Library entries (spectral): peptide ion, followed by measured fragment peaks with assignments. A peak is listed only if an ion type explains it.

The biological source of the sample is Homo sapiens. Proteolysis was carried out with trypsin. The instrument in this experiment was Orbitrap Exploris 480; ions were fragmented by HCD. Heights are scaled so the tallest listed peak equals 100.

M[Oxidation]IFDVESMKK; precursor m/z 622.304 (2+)
> 233.131, 100 "a2"
> 983.483, 59 "y8"
> 129.102, 36 "y1-H2O"
> 836.414, 23 "y7"
> 261.125, 16 "b2"
> 493.279, 15 "y4"
> 721.387, 15 "y6"
> 275.207, 13 "y2"
> 120.080, 12 "imm. F"
> 147.112, 12 "y1"
> 408.193, 9 "b3"
> 590.306, 6 "p-CH4SO(2+)"
> 130.086, 6 "y1-NH3"
> 523.219, 5 "b4"
> 260.142, 5 "int(MK)"
> 1096.564, 5 "y9"
> 406.247, 5 "y3"
> 197.127, 4 "b2-CH4SO"
> 965.475, 4 "y8-H2O"
> 257.197, 4 "y2-H2O"
> 263.102, 4 "int(FD)"
> 344.197, 3 "b3-CH4SO"
> 492.243, 3 "y8(2+)"
> 362.172, 2 "int(FDV)"
> 491.212, 2 "int(FDVE)"
> 819.389, 2 "y7-NH3"
> 604.307, 2 "y5-H2O"
> 229.118, 2 "int(VE)"
> 347.174, 2 "int(SMK)"
> 459.223, 2 "b4-CH4SO"
> 344.146, 2 "int(DVE)"
Estimated confidence: 99%

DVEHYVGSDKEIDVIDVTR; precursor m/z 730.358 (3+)
> 817.437, 100 "y7"
> 930.522, 67 "y8"
> 702.411, 58 "y6"
> 603.343, 52 "y5"
> 187.107, 45 "a2"
> 110.071, 41 "imm. H"
> 1059.564, 41 "y9"
> 630.279, 40 "b11(2+)"
> 644.263, 35 "b5"
> 481.201, 33 "b4"
> 375.233, 33 "y3"
> 175.118, 33 "y1"
> 490.259, 31 "y4"
> 743.332, 28 "b6"
> 1002.407, 26 "b9"
> 854.938, 22 "y15(2+)"
> 621.272, 21 "b11-H2O(2+)"
> 215.101, 18 "b2"
> 773.408, 14 "y14(2+)"
> 686.820, 13 "b12(2+)"
> 723.872, 12 "y13(2+)"
> 267.107, 12 "int(EH)"
> 301.127, 11 "int(HY)"
> 453.206, 11 "a4"
> 800.355, 11 "b7"
> 244.128, 9 "int(DK)"
> 923.465, 9 "y16(2+)"
> 594.332, 8 "y10(2+)"
> 136.075, 8 "imm. Y"
> 430.170, 7 "int(EHY)"
> 1041.555, 6 "y9-H2O"
> 249.096, 6 "int(EH-H2O)"
> 869.381, 6 "b8-H2O"
> 276.164, 6 "y2"
> 201.121, 6 "int(VT)"
> 1130.503, 6 "b10"
> 1446.736, 6 "y13"
> 615.978, 6 "y16(3+)"
> 887.385, 5 "b8"
> 987.981, 5 "y17(2+)"
> 259.138, 5 "y2-NH3"
> 457.249, 5 "y8-NH3(2+)"
Estimated confidence: 99%

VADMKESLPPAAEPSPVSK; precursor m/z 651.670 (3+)
> 129.102, 100 "y1-H2O"
> 540.289, 72 "y11(2+)"
> 614.355, 68 "y6"
> 147.112, 58 "y1"
> 982.517, 51 "y10"
> 874.433, 42 "b8"
> 130.086, 36 "y1-NH3"
> 430.264, 34 "y4"
> 234.144, 29 "y2"
> 856.415, 26 "b8-H2O"
> 885.467, 23 "y9"
> 814.426, 23 "y8"
> 143.118, 20 "a2"
> 171.112, 20 "b2"
> 491.764, 17 "y10(2+)"
> 286.139, 16 "b3"
> 517.293, 15 "y5"
> 258.144, 15 "a3"
> 240.133, 15 "int(PAA)"
> 761.354, 14 "b7"
> 266.150, 13 "int(PPA)"
> 1079.566, 12 "y11"
> 466.229, 11 "int(PPAAE)"
> 725.380, 10 "y7-H2O"
Estimated confidence: 99%

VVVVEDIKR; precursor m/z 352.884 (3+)
> 171.149, 100 "a2"
> 175.118, 94 "y1"
> 660.364, 59 "y5"
> 759.432, 38 "y6"
> 199.144, 25 "b2"
> 158.092, 17 "y1-NH3"
> 380.221, 16 "y6(2+)"
> 416.298, 14 "y3"
> 112.086, 12 "imm. R-NH3"
Estimated confidence: 99%